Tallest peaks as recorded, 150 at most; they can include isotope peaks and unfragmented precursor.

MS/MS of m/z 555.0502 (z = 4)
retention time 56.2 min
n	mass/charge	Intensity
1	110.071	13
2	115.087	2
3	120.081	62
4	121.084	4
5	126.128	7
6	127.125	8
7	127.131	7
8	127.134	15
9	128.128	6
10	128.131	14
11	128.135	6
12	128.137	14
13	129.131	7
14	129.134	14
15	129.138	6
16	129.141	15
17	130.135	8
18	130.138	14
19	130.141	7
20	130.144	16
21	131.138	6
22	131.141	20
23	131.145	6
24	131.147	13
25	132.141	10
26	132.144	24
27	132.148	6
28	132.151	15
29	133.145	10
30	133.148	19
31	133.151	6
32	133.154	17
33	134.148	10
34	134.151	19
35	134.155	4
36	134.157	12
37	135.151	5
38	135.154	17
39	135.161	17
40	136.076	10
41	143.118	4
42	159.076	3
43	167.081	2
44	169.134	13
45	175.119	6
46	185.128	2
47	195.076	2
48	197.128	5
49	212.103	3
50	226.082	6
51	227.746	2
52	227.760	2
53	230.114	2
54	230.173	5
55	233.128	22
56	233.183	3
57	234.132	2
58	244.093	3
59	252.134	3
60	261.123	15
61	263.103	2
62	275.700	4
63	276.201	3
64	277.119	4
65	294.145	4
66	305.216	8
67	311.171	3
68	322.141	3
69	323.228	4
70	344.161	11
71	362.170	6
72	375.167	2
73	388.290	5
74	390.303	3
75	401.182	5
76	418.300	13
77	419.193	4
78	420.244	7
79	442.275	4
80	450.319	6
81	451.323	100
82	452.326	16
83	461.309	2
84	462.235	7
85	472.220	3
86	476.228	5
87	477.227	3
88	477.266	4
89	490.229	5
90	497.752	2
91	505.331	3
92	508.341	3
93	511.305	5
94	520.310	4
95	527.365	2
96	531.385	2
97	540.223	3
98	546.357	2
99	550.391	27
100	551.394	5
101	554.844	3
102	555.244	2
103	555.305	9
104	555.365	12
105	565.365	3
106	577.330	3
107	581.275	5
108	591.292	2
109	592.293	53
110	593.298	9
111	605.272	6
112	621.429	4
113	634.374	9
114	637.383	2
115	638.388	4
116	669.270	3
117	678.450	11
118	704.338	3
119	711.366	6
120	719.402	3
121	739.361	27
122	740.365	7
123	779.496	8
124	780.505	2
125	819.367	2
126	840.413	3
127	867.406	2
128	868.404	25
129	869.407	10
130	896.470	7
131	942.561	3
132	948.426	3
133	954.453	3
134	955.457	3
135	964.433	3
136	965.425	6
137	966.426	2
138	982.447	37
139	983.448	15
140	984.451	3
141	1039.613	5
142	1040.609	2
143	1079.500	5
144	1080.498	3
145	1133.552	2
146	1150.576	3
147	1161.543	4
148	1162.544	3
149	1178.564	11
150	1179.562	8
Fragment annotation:
120.081  imm F
121.084  imm F 13C
126.128  tag reporter
127.125  tag reporter
127.131  tag reporter
127.134  tag reporter
128.128  tag reporter
128.131  tag reporter
128.135  tag reporter
128.137  tag reporter
129.131  tag reporter
129.134  tag reporter
129.138  tag reporter
129.141  tag reporter
130.135  tag reporter
130.138  tag reporter
130.141  tag reporter
130.144  tag reporter
131.138  tag reporter
131.141  tag reporter
131.145  tag reporter
131.147  tag reporter
132.141  tag reporter
132.144  tag reporter
132.148  tag reporter
132.151  tag reporter
133.145  tag reporter
133.148  tag reporter
133.151  tag reporter
133.154  tag reporter
134.148  tag reporter
134.151  tag reporter
134.155  tag reporter
134.157  tag reporter
135.151  tag reporter
135.154  tag reporter
135.161  tag reporter
136.076  imm Y
159.076  internal TG
169.134  internal PV-CO
197.128  internal PV
212.103  internal NP
226.082  internal EN-H2O
230.114  internal TGA
233.128  internal PY-CO
234.132  internal PY-CO 13C
244.093  internal EN
261.123  internal PY
263.103  internal DF
275.700  y2++
276.201  y2++ 13C
277.119  internal FE
305.216  tag ion
311.171  internal NPV
322.141  internal YTG
344.161  internal PYT-H2O
362.170  internal PYT
419.193  internal PYTG
420.244  b1
451.323  y1
452.326  y1 13C
477.266  b2
490.229  internal PYTGA
511.305  y7-H2O++
520.310  y7++
550.391  y2
551.394  y2 13C
592.293  b3
593.298  b3 13C
621.429  y3
678.450  y4
711.366  a4
739.361  b4
740.365  b4 13C
779.496  y5
780.505  y5 13C
840.413  a5
868.404  b5
869.407  b5 13C
942.561  y6
954.453  a6
955.457  a6 13C
964.433  b6-H2O
965.425  b6-NH3
966.426  b6-NH3 13C
982.447  b6
983.448  b6 13C
984.451  b6 13C2
1039.613  y7
1040.609  y7 13C
1079.500  b7
1080.498  b7 13C
1150.576  a8
1161.543  b8-NH3
1162.544  b8-NH3 13C
1178.564  b8
1179.562  b8 13C
Interpretation: (tmtpro)-DGDFENPVPYTGAVK(tmtpro)
Match confidence: confident, 99%
Mods: a TMTpro tag on the N-terminus and a TMTpro tag on K15; Molecular formula: C88[13C]14H155N19[15N]4O31; Share of listed intensity explained: 83%; Backbone bonds with an ion: 14 of 14; From protein: Endoplasmic reticulum resident protein 29 (ERP29, P30040); Species: Homo sapiens; Order not fixed by the main ion series: none

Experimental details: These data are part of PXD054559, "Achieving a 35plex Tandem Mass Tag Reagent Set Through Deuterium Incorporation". The sample is from Homo sapiens. Experimental condition: material: cells. The protein sample was treated with trypsin for digestion. The technique used to fragment the peptides was HCD.